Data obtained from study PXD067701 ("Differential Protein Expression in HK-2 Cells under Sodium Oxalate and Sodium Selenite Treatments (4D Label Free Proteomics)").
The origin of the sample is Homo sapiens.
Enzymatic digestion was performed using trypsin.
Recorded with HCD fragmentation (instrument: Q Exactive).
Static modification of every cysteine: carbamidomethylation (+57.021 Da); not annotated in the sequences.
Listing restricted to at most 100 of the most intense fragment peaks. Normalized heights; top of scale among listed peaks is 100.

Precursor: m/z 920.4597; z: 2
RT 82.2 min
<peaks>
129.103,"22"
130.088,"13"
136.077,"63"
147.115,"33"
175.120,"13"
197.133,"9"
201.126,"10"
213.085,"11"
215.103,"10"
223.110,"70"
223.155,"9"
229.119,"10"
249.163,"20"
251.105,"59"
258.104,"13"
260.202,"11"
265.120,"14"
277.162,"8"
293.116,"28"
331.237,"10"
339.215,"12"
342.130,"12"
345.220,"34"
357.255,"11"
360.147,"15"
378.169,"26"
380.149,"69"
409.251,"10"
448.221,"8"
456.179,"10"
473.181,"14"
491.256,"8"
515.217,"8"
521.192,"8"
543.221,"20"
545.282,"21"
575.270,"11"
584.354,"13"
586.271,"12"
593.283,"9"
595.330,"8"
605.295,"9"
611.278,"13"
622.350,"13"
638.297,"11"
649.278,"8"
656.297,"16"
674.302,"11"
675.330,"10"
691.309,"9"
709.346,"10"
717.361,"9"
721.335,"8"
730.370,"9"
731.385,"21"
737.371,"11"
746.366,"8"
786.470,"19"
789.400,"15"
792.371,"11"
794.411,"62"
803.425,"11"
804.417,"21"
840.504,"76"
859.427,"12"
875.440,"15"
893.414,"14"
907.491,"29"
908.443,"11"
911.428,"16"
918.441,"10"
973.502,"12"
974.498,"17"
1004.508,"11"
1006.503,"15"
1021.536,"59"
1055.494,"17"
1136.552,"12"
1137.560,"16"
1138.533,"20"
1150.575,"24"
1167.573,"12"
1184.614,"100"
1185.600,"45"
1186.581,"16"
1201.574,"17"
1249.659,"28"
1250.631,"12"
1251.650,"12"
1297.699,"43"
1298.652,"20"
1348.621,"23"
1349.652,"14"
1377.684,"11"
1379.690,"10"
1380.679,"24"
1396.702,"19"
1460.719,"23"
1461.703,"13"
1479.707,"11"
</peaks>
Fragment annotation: 147.12 y1 +K; 260.20 y2 +L; 331.24 y3 +A; 622.35 y5 +QY; 737.37 y6 +D; 794.41 y7 +G; 907.49 y8 +L; 1021.54 y9 +N; 1184.61 y10 +Y; 1297.70 y11 +L; 1460.72 y12 +Y; 251.11 b2 +SY; 380.15 b3 +E; 543.22 b4 +Y; 656.30 b5 +L; 129.10 y1-H2O; 130.09 y1-NH3; 1004.51 y9-NH3; 1167.57 y10-NH3; 638.30 b5-H2O; 223.11 a2; 515.22 a4; 911.43 p-H2O 2+; 448.22 internal-YNLG; 456.18 internal-YEY; 136.08 imm Y
ID: SYEYLYNLGDQYALK
Probability correct: 0.99
Chemical formula: C86H122N18O27
Error: +17.5 ppm
Intensity explained: 42%
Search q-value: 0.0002
Source protein: Dolichyl-diphosphooligosaccharide--protein glycosyltransferase subunit 1 (RPN1, P04843)
Precursor neutral mass: 1838.905 Da
Order taken from the database: S1-Y2, Q11-Y12